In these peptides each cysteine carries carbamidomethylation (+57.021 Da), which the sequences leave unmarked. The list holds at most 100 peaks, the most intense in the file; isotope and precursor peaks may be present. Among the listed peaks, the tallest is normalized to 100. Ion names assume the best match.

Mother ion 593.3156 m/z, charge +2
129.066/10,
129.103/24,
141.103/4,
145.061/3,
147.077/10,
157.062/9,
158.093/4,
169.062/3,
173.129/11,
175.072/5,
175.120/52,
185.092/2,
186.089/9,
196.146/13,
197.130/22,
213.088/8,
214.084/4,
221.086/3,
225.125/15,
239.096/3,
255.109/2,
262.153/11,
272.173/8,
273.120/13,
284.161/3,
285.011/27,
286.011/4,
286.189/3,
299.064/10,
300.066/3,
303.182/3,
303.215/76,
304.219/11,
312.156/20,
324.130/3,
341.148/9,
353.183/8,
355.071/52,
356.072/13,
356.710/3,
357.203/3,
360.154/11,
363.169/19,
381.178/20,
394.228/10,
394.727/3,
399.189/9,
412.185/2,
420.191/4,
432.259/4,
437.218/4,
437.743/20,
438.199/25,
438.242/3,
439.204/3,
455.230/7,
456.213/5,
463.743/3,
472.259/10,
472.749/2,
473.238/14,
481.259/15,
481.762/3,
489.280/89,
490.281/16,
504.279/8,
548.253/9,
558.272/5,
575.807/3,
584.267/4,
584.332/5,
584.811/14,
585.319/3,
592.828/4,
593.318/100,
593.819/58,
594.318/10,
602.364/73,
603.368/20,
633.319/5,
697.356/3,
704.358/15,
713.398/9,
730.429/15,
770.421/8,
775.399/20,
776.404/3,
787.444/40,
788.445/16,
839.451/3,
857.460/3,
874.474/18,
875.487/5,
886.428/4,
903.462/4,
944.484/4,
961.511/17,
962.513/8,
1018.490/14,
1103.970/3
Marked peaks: 175.120 [y1 +R] | 303.215 [y2 +K] | 432.259 [y3 +E] | 489.280 [y4 +G] | 602.364 [y5 +L] | 730.429 [y6 +Q] | 787.444 [y7 +G] | 394.228 [y7 2+] | 874.474 [y8 +S] | 437.743 [y8 2+] | 961.511 [y9 +S] | 481.259 [y9 2+] | 225.125 [b2 +[-17.0265]-QL] | 312.156 [b3 +S] | 399.189 [b4 +S] | 456.213 [b5 +G] | 584.267 [b6 +Q] | 697.356 [b7 +L] | 158.093 [y1-NH3] | 286.189 [y2-NH3] | 472.259 [y4-NH3] | 713.398 [y6-NH3] | 356.710 [y6-H2O 2+] | 357.203 [y6-NH3 2+] | 770.421 [y7-NH3] | 857.460 [y8-NH3] | 944.484 [y9-NH3] | 472.749 [y9-NH3 2+] | 381.178 [b4-H2O] | 438.199 [b5-H2O] | 197.130 [a2] | 284.161 [a3] | 593.318 [precursor 2+] | 145.061 [int SG] | 147.077 [int SS-CO] | 157.062 [int SS-H2O] | 175.072 [int SS] | 186.089 [int GQ] | 255.109 [int SGQ-H2O] | 273.120 [int SGQ] | 360.154 [int SSGQ] | 304.219 [y2 iso1] | 394.727 [y7 2+ iso1] | 438.242 [y8 2+ iso1] | 439.204 [b5-H2O iso1] | 481.762 [y9 2+ iso1] | 490.281 [y4 iso1] | 593.819 [precursor 2+ iso1] | 594.318 [precursor 2+ iso2] | 603.368 [y5 iso1] | 788.445 [y7 iso1] | 962.513 [y9 iso1]
Peptide call: [-17.0265]-QLSSGQLGEKR
Probability: 0.99
Formula: C49H84N16O18 | Calculated monoisotopic mass: 1184.6150 Da | Precursor mass error: +1.4 ppm | Bonds covered: 9 of 10 | From protein: Inhibitory synaptic factor 2A (INSYN2A, Q6ZSG2) | Location: 63-73 | Organism: Homo sapiens | Measured neutral mass: 1184.617 Da | Order taken from the database: Q1-L2

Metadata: Taxon: Homo sapiens. Fragmentation type: HCD.